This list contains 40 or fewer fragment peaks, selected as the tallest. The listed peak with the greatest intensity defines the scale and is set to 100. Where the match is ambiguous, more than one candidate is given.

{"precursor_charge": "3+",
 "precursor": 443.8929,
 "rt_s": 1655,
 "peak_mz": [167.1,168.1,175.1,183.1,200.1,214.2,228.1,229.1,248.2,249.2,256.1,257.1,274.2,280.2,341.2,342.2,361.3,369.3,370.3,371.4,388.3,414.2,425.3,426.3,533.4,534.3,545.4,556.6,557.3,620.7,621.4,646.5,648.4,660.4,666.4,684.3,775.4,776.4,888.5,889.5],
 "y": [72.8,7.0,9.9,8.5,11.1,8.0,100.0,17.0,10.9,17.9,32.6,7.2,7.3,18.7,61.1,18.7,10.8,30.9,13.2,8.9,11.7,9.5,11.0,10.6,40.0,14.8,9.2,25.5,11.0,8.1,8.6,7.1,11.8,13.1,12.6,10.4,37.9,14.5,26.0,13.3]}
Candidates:
#1 DTAHATSIGDLTK - confident
Modified residues: none | Molecular formula: C55H92N16O22 | Intensity explained: 22% | Precursor neutral mass: 1328.657 Da | Order taken from the database: D1-T2, A3-H4, A5-S7, G9-D10, T12-K13
Peak assignments: y_2 248.2, y_3 361.3, b_4 425.3, y_5 533.4, y_5 iso1 534.3, y_11(2+) 557.3, y_6 646.5, b_7-H2O 666.4, b_7 684.3, y_9-NH3 888.5, y_9-NH3 iso1 889.5

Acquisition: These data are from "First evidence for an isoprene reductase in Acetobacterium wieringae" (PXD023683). Sample conditions: organism: enrichment culture (Acetobacterium wieringae and Comamonas sp.); material: cells; medium: H2/bicarbonate minimal medium; treatment: no isoprene; time: 10 days. The proteins were cleaved with trypsin. The instrument was Orbitrap Fusion Lumos, and the fragmentation method was HCD. Fragments were measured at unit resolution, so match them within 0.5 m/z.